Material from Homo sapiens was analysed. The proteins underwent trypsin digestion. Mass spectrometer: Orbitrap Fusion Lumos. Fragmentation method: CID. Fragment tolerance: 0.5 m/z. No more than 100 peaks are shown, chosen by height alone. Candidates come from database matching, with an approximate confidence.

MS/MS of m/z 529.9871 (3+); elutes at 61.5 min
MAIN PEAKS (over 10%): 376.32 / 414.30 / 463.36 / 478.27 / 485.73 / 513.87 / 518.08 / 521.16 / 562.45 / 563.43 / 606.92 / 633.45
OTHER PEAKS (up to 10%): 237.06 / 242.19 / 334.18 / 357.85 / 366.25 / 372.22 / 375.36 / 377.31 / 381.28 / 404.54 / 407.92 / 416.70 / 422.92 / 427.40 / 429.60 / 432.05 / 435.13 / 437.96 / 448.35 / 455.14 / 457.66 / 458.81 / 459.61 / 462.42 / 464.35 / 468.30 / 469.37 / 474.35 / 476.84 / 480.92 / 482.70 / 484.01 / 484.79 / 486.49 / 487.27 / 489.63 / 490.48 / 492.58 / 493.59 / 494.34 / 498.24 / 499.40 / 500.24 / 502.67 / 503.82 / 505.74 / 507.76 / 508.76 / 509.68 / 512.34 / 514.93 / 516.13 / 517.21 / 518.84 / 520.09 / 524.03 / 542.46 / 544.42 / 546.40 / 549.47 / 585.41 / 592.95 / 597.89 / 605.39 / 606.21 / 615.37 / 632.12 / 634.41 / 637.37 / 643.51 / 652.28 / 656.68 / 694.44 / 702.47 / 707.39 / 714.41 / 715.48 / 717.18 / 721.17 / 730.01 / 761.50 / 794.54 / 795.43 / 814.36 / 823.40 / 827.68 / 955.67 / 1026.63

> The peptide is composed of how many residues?
10 amino acid residues.

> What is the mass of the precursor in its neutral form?
(m/z − 1.00728) × 3 = 1586.939 Da.

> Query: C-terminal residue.
That is lysine (K).

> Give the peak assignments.
376.32 y1
377.31 y1 isotope
381.28 y5 2+
414.30 b5 2+
463.36 y2
464.35 y2 isotope
478.27 b6 2+
513.87 b7 2+
562.45 y3
563.43 b8 2+
597.89 b9-H2O 2+
606.92 b9 2+
633.45 y4
634.41 y4 isotope
714.41 b4
715.48 b4 isotope
761.50 y5
955.67 b6

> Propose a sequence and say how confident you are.
[TMT6plex]-QVQELQAVSK[TMT6plex]
Assignment confidence: 0.99